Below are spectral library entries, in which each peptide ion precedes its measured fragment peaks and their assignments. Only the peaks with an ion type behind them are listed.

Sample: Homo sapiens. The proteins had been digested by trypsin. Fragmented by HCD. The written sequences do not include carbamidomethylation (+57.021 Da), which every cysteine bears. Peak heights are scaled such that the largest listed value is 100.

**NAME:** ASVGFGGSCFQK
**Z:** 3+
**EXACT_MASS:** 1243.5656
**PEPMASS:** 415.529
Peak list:
101.0712:12 [immonium Q]  120.0806:100 [immonium F]  129.1020:53 [y1-H2O]  130.0860:32 [y1-NH3]  131.0810:21 [a2]  133.0429:7 [immonium C(cam)]
147.1123:61 [y1]  159.0758:18 [b2]  159.1124:22 [internal SV-CO]  177.1017:36 [internal GF-CO]  187.1077:17 [internal SV]  205.0965:13 [internal GF]
240.1331:16 [b3-H2O]  244.1295:8 [internal SVG]  257.1602:7 [y2-H2O]  258.1430:20 [b3]  275.1693:9 [y2]  276.1325:7 [internal FQ]
315.1660:9 [b4]  422.2391:17 [y3]  444.2218:6 [b5-H2O]  582.2684:17 [y4]  669.3006:8 [y5]  726.3173:7 [y6]
765.3325:17 [y7-H2O]  783.3412:21 [y7]  969.4125:6 [y9-H2O]  987.4259:6 [y9]
Probability: 0.99

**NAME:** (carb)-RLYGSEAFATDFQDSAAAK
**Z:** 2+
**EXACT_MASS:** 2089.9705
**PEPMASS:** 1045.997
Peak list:
101.0718:3 [immonium Q]  102.0557:3 [immonium E]  120.0815:16 [immonium F]  129.1026:26 [y1-H2O]  130.0867:17 [y1-NH3]  136.0763:8 [immonium Y]
147.1130:30 [y1]  200.1150:9 [b1]  201.1240:7 [y2-NH3]  218.1507:29 [y2]  289.1871:23 [y3]  360.2261:9 [y4]
447.2576:33 [y5]  476.2643:4 [b3]  562.2894:12 [y6]  749.3631:12 [b6]  820.3968:16 [b7]  837.4120:22 [y8]
950.4296:3 [b8-NH3]  952.4451:9 [y9]  967.4693:20 [b8]  1036.9813:9 [prec-H2O++]  1037.4812:100 [prec-NH3++]  1053.4866:8 [y10]
1124.5087:8 [y11]  1139.5437:15 [b10]  1237.5552:11 [b11-NH3]  1254.5784:32 [b11]  1271.5919:3 [y12]  1342.6206:6 [y13]
1384.6051:3 [b12-NH3]  1401.6453:8 [b12]  1529.6819:3 [b13]  1627.7028:6 [b14-NH3]  1644.7205:10 [b14]  1802.7872:4 [b16]
1873.8276:7 [b17]  1944.8455:6 [b18]
Probability: 0.99